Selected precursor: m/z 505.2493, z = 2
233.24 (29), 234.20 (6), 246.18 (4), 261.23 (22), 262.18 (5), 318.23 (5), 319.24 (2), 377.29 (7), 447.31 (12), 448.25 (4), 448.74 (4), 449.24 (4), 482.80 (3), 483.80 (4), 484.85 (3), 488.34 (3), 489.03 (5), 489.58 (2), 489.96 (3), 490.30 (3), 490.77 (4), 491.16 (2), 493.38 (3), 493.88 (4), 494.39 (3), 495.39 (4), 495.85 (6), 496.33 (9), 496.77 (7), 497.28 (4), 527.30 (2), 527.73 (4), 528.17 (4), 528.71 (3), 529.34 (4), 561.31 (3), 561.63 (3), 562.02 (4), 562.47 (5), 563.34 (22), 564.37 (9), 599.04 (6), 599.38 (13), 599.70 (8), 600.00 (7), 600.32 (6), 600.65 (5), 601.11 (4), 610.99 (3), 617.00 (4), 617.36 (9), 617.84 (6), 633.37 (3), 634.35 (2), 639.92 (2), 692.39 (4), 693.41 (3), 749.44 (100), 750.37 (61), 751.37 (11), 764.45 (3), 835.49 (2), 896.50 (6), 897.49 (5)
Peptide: LFGEWMAR
Confidence: 99%
Competing matches: none close
PTMs: none | Molecular formula: C47H68N12O11S | Mass error: -1.1 ppm | Cleavages seen: 7 of 7 | Organism: Bifidobacterium longum | Measured neutral mass: 1008.484 Da
Matched peaks:
m/z 233.24: a2
m/z 246.18: y2
m/z 261.23: b2
m/z 318.23: b3
m/z 377.29: y3
m/z 447.31: b4
m/z 448.25: b4 iso1
m/z 496.33: parent-H2O^2
m/z 563.34: y4
m/z 564.37: y4 iso1
m/z 633.37: b5
m/z 692.39: y5
m/z 749.44: y6
m/z 750.37: y6 iso1
m/z 764.45: b6
m/z 835.49: b7
m/z 896.50: y7

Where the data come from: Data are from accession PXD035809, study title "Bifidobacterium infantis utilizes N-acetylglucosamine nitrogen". The study's record names Bifidobacterium longum subsp. infantis and Bifidobacterium longum subsp. infantis ATCC 15697 = JCM 1222 = DSM 20088. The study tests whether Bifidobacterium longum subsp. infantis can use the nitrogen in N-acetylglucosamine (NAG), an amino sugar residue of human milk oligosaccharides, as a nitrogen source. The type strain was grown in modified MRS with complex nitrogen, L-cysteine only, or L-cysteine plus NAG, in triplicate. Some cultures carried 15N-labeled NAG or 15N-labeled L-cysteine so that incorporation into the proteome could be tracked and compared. Sample details: strain: ATCC 15697 (UMA 272); material: cells; medium: modified MRS with L-cysteine 0.03% and N-acetylglucosamine 2%; treatment: 15N-labeled N-acetylglucosamine; time: mid-exponential phase. Proteins were proteolysed with trypsin. Instrument = Orbitrap Fusion. Low-resolution MS/MS; allow 0.5 m/z on fragment masses.